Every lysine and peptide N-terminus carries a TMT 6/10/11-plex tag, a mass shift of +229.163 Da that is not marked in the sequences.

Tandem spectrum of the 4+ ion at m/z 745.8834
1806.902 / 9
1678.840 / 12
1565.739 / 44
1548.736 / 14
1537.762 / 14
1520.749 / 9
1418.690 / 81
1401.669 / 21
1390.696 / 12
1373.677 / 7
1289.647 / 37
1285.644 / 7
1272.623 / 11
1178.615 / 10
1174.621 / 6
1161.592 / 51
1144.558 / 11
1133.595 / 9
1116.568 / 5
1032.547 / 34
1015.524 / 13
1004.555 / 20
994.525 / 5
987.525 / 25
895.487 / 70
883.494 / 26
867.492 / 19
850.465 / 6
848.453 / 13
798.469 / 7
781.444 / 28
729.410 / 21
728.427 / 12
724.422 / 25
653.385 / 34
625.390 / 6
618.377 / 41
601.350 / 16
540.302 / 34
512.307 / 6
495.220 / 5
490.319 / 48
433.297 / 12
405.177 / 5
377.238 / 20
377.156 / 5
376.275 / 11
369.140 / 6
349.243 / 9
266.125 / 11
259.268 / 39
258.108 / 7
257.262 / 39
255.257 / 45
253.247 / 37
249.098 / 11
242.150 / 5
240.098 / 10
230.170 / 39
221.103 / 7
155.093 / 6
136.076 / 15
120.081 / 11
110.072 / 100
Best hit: FYLAGNHEQEFLQYQHQQGGK (confident)
PTMs: only the fixed ones
Chemical formula: C130[13C]8H200N34[15N]2O38
Monoisotopic mass: 2979.5033 Da
Precursor mass error: +0.4 ppm
Matched intensity: 74%
Cleavages seen: 17 of 20
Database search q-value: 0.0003
Neutral mass: 2979.504 Da
Residues the ladder does not order: F11-L12, Y14-Q15, H16-Q17
Assignments: 376.275 [y1 +K]; 433.297 [y2 +G]; 490.319 [y3 +G]; 618.377 [y4 +Q]; 883.494 [y6 +HQ]; 1174.621 [y8 +YQ]; 377.238 [b1 +F]; 540.302 [b2 +Y]; 653.385 [b3 +L]; 724.422 [b4 +A]; 781.444 [b5 +G]; 895.487 [b6 +N]; 1032.547 [b7 +H]; 1161.592 [b8 +E]; 1289.647 [b9 +Q]; 1418.690 [b10 +E]; 1678.840 [b12 +FL]; 1806.902 [b13 +Q]; 601.350 [y4-NH3]; 729.410 [y5-NH3]; 994.525 [y7-NH3]; 1285.644 [y9-NH3]; 1015.524 [b7-NH3]; 1144.558 [b8-NH3]; 1272.623 [b9-NH3]; 1401.669 [b10-NH3]; 1548.736 [b11-NH3]; 349.243 [a1]; 512.307 [a2]; 625.390 [a3]; 867.492 [a6]; 1004.555 [a7]; 1133.595 [a8]; 1390.696 [a10]; 240.098 [int EQ-H2O]; 242.150 [int LQ]; 258.108 [int EQ]; 266.125 [int QH]; 405.177 [int QEF]; 110.072 [Imm-H]; 120.081 [Imm-F]; 136.076 [Imm-Y]; 230.170 [intact tag]

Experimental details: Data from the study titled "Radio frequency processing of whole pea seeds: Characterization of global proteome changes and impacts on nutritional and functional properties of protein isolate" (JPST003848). Source species: Lathyrus oleraceus subsp. oleraceus. Conditions of this sample: material: seed protein isolate. Enzyme used for proteolysis: trypsin. Instrument | Q Exactive.